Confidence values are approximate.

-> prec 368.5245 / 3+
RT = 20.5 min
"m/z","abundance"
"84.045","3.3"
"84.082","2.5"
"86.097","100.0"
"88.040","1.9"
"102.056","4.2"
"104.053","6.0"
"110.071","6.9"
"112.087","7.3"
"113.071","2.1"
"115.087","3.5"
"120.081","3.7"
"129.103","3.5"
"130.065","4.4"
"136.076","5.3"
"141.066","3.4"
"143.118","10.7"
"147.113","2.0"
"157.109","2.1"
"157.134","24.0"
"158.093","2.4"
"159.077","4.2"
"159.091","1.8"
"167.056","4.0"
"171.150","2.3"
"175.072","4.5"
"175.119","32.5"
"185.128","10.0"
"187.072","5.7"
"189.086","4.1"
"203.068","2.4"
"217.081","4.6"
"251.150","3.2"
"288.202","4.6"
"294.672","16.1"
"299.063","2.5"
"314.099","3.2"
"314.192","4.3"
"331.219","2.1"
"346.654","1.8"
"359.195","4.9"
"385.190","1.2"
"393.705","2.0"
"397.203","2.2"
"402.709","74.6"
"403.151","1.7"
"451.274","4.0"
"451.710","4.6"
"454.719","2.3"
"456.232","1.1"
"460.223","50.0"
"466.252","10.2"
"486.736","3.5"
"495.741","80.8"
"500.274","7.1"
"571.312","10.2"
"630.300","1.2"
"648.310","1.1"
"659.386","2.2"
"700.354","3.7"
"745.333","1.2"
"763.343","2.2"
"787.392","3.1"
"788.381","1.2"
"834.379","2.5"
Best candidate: LADSEAWRR
Assignment confidence: 99%
Modified residues: none
Molecular formula: C47H74N16O15
Precursor mass error: -0.3 ppm
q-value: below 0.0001
From protein: N-acetyl-gamma-glutamyl-phosphate reductase (argC, Q0RFA6)
Position in protein: 97-105
Organism: Frankia alni
Neutral mass: 1102.552 Da
Order not fixed by the main ion series: A6-W7
Fragment ions:
- y1, 175.119
- y2, 331.219
- y4 2+, 294.672
- y5 2+, 359.195
- y6 2+, 402.709
- y7 2+, 460.223
- y8 2+, 495.741
- b2, 185.128
- y1-H2O, 157.109
- y1-NH3, 158.093
- y2-NH3, 314.192
- y3-NH3, 500.274
- y4-NH3, 571.312
- y5-NH3, 700.354
- y6-NH3, 787.392
- y6-H2O 2+, 393.705
- y7-NH3 2+, 451.710
- y8-H2O 2+, 486.736
- a2, 157.134
- internal AD-CO, 159.077
- internal DS-CO, 175.072
- internal AD, 187.072
- internal SE-CO, 189.086
- internal DS, 203.068
- internal SE, 217.081
- immonium E-H2O, 84.045
- immonium L/I, 86.097
- immonium D, 88.040
- immonium E, 102.056
- immonium R-NH3, 112.087
- immonium W, 159.091

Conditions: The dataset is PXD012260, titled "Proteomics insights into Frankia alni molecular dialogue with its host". Sampled organism(s): Frankia alni ACN14a. Recorded for this sample: strain: ACN14a. Digestion protease: trypsin. Which instrument? Q Exactive.